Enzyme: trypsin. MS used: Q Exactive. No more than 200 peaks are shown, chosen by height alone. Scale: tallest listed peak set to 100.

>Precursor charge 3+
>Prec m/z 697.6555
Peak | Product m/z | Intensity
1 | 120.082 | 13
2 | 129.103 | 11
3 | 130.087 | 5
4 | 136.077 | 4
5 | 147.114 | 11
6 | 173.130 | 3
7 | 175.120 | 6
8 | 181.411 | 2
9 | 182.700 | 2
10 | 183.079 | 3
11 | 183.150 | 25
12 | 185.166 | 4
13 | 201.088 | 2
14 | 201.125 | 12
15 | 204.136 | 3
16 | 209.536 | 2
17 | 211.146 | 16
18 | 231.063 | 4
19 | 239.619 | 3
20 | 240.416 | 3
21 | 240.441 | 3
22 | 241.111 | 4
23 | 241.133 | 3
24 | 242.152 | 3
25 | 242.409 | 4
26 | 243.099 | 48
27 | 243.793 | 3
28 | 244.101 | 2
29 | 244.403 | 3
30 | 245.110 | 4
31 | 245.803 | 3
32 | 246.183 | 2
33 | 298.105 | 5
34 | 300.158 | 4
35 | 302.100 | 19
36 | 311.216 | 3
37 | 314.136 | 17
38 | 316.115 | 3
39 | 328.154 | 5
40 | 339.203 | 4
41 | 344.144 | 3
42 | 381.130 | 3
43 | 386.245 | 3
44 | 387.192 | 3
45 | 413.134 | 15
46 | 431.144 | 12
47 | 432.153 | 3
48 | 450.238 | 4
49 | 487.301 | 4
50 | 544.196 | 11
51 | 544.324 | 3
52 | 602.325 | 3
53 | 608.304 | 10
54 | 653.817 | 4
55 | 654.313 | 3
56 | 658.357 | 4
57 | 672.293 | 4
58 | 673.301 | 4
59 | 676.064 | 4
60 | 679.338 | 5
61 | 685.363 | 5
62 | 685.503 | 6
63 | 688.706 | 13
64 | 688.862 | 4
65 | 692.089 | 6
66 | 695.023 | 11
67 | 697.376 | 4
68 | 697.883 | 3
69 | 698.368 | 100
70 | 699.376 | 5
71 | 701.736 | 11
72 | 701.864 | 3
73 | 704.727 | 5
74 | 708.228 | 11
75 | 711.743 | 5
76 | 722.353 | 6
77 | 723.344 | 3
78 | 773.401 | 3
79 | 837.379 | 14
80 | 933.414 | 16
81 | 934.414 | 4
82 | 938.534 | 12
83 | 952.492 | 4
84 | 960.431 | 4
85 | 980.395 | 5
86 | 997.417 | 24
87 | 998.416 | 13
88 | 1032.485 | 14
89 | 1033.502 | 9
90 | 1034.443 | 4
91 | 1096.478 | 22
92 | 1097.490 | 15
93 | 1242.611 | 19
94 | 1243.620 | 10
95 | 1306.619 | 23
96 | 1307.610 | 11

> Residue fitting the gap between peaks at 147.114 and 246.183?
Here the gap is 99.069, a match for valine (V) with its residue mass of 99.068.

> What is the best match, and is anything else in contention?
[Acetyl]-AEADDIQPIVC[Carbamidomethyl]DNGTGM[Oxidation]VK
Confidence: 99%
Lower-ranked matches: n/a

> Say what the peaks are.
| m/z | ion |
|---|---|
| 147.114 | y1 |
| 246.183 | y2 |
| 450.238 | y4 |
| 608.304 | y6 |
| 722.353 | y7 |
| 837.379 | y8 |
| 997.417 | y9 |
| 1096.478 | y10 |
| 1306.619 | y12 |
| 653.817 | y12++ |
| 243.099 | b2 |
| 314.136 | b3 |
| 544.196 | b5 |
| 129.103 | y1-H2O |
| 130.087 | y1-NH3 |
| 658.357 | y7-CH4SO |
| 933.414 | y9-CH4SO |
| 980.395 | y9-NH3 |
| 1032.485 | y10-CH4SO |
| 298.105 | internal EAD-H2O |
| 302.100 | internal ADD |
| 316.115 | internal EAD |
| 339.203 | internal IQP |
| 344.144 | internal DDI |
| 431.144 | internal EADD |
| 244.101 | b2 isotope |
| 654.313 | y12++ isotope |
| 934.414 | y9-CH4SO isotope |
| 998.416 | y9 isotope |
| 1097.490 | y10 isotope |